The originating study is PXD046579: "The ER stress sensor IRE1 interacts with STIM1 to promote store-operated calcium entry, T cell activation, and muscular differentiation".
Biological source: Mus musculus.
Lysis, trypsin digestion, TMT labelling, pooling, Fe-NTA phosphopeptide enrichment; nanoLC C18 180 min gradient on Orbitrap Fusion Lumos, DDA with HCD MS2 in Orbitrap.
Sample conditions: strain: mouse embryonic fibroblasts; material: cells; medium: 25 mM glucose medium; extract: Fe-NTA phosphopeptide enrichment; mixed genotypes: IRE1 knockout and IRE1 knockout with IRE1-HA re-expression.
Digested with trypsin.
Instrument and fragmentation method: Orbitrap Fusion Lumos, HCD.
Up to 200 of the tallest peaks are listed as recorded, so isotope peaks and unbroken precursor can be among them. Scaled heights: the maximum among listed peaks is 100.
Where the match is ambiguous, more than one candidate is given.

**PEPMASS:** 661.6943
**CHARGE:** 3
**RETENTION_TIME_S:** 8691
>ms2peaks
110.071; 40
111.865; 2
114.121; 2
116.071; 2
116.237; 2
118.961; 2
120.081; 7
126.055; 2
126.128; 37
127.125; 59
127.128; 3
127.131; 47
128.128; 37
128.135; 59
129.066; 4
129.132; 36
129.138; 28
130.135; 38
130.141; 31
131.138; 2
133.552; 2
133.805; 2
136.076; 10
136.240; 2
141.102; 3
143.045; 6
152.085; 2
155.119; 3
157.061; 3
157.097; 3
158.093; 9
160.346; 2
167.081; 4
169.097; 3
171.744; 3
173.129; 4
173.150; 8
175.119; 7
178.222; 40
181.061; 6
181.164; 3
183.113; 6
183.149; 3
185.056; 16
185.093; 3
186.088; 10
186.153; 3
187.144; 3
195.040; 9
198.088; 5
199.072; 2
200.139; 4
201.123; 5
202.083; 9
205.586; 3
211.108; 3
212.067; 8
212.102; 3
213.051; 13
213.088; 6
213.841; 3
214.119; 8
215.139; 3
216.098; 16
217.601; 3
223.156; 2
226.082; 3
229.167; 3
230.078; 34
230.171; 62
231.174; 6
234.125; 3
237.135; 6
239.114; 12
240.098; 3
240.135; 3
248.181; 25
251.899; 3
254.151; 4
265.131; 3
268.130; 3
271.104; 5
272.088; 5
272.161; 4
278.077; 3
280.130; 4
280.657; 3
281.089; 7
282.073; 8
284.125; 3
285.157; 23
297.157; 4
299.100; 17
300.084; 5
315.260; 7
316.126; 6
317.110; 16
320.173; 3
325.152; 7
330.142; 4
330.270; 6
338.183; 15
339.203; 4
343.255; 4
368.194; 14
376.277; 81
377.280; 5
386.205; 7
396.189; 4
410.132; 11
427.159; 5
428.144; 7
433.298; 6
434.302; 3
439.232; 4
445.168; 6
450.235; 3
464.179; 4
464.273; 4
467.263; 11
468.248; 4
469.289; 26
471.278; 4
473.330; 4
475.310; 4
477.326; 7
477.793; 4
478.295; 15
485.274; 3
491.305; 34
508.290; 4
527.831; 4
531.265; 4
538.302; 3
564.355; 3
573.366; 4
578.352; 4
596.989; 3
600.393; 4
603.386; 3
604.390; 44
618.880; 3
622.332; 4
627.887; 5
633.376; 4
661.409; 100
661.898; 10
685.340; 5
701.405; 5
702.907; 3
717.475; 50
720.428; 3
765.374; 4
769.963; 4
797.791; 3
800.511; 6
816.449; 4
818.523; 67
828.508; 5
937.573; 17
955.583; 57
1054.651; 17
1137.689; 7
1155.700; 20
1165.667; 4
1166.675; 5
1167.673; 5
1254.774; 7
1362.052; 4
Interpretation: DNSQVNAVTVHTLLDK[+229.1629] (0.99)
PTMs: a TMT 6/10/11-plex tag on K16
Mass error: -1.3 ppm
Matched intensity: 67%
Taxon: Mus musculus
Order not fixed by the main ion series: D1-N2, N6-A7
Explained peaks: 376.277 (y1); 818.523 (y5); 230.171 (intact tag); 128.135 (reporter); 127.125 (reporter); 955.583 (y6); 717.475 (y4); 127.131 (reporter); 604.390 (y3); 110.071 (immonium H); 130.135 (reporter); 126.128 (reporter); 128.128 (reporter); 129.132 (reporter); 491.305 (y2); 230.078 (b2); 130.141 (reporter); 129.138 (reporter); 469.289 (y6-H2O^2); 285.157 (int VNA); 1155.700 (y8); 1054.651 (y7); 299.100 (b3-H2O); 937.573 (y6-H2O); 216.098 (int SQ); 317.110 (b3); 478.295 (y6^2); 338.183 (int TVH); 213.051 (b2-NH3); 239.114 (int HT); 186.088 (int NA); 202.083 (a2); 158.093 (int NA-CO); 212.067 (b2-H2O); 214.119 (int VN); 386.205 (int NAVT); 1137.689 (y8-H2O); 1254.774 (y9); 428.144 (b4-NH3); 183.113 (int VT-H2O); 445.168 (b4); 231.174 (intact tag+i); 800.511 (y5-H2O); 237.135 (int VH); 427.159 (b4-H2O); 201.123 (int VT); 300.084 (b3-NH3); 198.088 (int SQ-H2O); 627.887 (y9^2); 377.280 (y1+i); 254.151 (int AVT-H2O); 769.963 (y12^2); 330.142 (int NSQ); 439.232 (int TVHT); 272.161 (int AVT); 578.352 (y8^2); 173.129 (int VT-CO); 527.831 (y7^2); 720.428 (y11^2); 320.173 (int TVH-H2O); 127.128 (reporter); 618.880 (y9-H2O^2); 215.139 (int TL); 187.144 (int TL-CO); 131.138 (reporter)